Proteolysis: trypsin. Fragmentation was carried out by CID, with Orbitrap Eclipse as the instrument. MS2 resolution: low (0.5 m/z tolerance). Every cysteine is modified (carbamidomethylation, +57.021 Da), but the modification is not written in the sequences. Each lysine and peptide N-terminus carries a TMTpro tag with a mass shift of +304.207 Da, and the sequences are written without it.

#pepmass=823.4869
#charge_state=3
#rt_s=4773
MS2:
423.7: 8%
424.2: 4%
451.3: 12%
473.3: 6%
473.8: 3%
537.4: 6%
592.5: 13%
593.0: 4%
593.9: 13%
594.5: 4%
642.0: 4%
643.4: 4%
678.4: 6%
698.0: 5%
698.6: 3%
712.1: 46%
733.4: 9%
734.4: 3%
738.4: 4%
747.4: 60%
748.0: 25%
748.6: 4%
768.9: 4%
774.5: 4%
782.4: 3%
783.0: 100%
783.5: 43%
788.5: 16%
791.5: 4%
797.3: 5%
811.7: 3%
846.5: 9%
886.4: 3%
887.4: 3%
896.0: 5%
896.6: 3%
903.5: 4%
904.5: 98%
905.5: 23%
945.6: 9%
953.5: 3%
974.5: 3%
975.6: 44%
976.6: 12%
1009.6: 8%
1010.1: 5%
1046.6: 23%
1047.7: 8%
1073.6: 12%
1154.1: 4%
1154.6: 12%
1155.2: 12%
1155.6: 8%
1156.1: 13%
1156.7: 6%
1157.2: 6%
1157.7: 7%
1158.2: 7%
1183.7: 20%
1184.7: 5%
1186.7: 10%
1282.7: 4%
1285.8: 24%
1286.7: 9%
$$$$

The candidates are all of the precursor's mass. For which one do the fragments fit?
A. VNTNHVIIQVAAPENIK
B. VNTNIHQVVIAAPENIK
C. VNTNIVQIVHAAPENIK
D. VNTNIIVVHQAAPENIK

Which one? C, VNTNIVQIVHAAPENIK.

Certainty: 99%
Ions assigned:
m/z 451.3: y1
m/z 678.4: y3
m/z 904.5: y5
m/z 975.6: y6
m/z 1046.6: y7
m/z 1183.7: y8
m/z 592.5: y8²⁺
m/z 1282.7: y9
m/z 642.0: y9²⁺
m/z 698.6: y10²⁺
m/z 733.4: b4
m/z 846.5: b5
m/z 423.7: b5²⁺
m/z 945.6: b6
m/z 1073.6: b7
m/z 1186.7: b8
m/z 593.9: b8²⁺
m/z 1285.8: b9
m/z 643.4: b9²⁺
m/z 712.1: b10²⁺
m/z 747.4: b11²⁺
m/z 783.0: b12²⁺
m/z 896.0: b14²⁺
m/z 1009.6: b16²⁺
m/z 734.4: b4 iso1
m/z 905.5: y5 iso1
m/z 976.6: y6 iso1
m/z 1047.7: y7 iso1
m/z 1184.7: y8 iso1
m/z 1286.7: b9 iso1